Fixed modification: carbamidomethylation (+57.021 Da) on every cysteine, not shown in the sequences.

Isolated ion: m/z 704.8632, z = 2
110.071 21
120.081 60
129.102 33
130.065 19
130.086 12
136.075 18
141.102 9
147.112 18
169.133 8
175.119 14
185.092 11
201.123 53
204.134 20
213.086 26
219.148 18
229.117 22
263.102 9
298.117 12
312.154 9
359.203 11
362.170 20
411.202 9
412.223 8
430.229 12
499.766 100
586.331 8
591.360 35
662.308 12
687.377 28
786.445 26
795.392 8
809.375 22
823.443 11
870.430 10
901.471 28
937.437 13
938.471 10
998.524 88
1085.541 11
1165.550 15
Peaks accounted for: y1-18 (129.102), y1-17 (130.086), y1 (147.112), PD-28 internal (185.092), VT internal (201.123), y2 (204.134), PD internal (213.086), b2 (298.117), PDV internal (312.154), b3 (411.202), y4 (430.229), y9^2 (499.766), y5 (586.331), y6 (687.377), y7 (786.445), y8 (901.471), y9 (998.524)
Likeliest peptide: (pyro)-QWLPDVTRPEGK [99%]
Elemental formula: C64H97N17O19; Calculated mass: 1407.7147 Da; Error: -2.0 ppm; Explained intensity: 56%; From protein: Histone-binding protein RBBP4 (RBBP4, Q09028); Location: 48-59; Taxon: Homo sapiens; Neutral mass: 1407.712 Da; Residues whose order the peaks leave open: Q1-W2, P9-E10

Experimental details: The material is from Homo sapiens. Sample details: run type: fraction series; strain: HCCLM3; material: cells; health: hepatocellular carcinoma; method: Q Exactive, data-dependent LC-MS/MS. Peptide fragmentation: HCD.